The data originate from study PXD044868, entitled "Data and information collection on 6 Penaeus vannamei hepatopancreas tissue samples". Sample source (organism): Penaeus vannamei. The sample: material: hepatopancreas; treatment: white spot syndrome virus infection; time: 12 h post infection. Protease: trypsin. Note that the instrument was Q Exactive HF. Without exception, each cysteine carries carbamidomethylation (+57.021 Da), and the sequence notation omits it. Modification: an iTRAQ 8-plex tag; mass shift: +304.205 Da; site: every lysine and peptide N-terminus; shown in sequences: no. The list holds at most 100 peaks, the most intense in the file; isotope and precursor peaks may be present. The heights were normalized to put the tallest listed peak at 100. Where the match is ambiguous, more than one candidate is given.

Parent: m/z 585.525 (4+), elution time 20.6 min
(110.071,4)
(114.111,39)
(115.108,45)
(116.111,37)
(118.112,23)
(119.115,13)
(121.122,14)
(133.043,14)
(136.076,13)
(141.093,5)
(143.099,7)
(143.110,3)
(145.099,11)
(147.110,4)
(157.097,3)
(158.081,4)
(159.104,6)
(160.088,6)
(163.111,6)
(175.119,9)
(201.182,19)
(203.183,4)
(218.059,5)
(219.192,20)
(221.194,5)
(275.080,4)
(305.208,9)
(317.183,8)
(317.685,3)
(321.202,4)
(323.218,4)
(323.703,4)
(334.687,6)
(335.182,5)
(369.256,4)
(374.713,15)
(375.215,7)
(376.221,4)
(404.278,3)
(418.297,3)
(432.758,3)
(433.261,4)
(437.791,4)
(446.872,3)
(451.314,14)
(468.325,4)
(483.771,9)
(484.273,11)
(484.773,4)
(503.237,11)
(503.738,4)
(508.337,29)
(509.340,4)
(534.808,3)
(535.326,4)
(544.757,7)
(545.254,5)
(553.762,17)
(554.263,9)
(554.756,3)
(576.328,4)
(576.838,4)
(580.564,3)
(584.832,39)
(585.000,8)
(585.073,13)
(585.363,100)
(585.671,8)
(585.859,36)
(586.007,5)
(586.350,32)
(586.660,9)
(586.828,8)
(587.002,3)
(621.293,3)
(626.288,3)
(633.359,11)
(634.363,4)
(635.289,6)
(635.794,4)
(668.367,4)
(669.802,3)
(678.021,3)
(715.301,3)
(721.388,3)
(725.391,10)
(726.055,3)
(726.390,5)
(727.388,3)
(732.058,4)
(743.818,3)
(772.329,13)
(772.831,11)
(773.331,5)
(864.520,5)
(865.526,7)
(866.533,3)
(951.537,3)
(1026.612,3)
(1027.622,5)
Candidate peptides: {"RGDPCDTYCGGAGCGK": 0.99}
PTMs: only the fixed ones
Monoisotopic mass: 2338.0714 Da
Intensity explained: 43%
Bond coverage: 11 of 15
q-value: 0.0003
What each peak is: 114.11 -> reporter | 115.11 -> reporter | 116.11 -> reporter | 118.11 -> reporter | 119.12 -> reporter | 121.12 -> reporter | 133.04 -> Imm-C(cam) | 136.08 -> Imm-Y | 275.08 -> int CGG | 305.21 -> cleaved tag | 317.18 -> b3^2 | 317.69 -> b3^2 iso1 | 334.69 -> y3^2 | 451.31 -> y1 | 503.24 -> b6^2 | 503.74 -> b6^2 iso1 | 508.34 -> y2 | 509.34 -> y2 iso1 | 544.76 -> b7-18^2 | 545.25 -> b7-18^2 iso1 | 553.76 -> b7^2 | 554.26 -> b7^2 iso1 | 626.29 -> b8-18^2 | 633.36 -> b3 | 634.36 -> b3 iso1 | 635.29 -> b8^2 | 635.79 -> b8^2 iso1 | 668.37 -> y3 | 715.30 -> b9^2 | 725.39 -> y4 | 726.39 -> y4 iso1 | 727.39 -> y4 iso2 | 743.82 -> b10^2 | 772.33 -> b11^2 | 772.83 -> b11^2 iso1 | 773.33 -> b11^2 iso2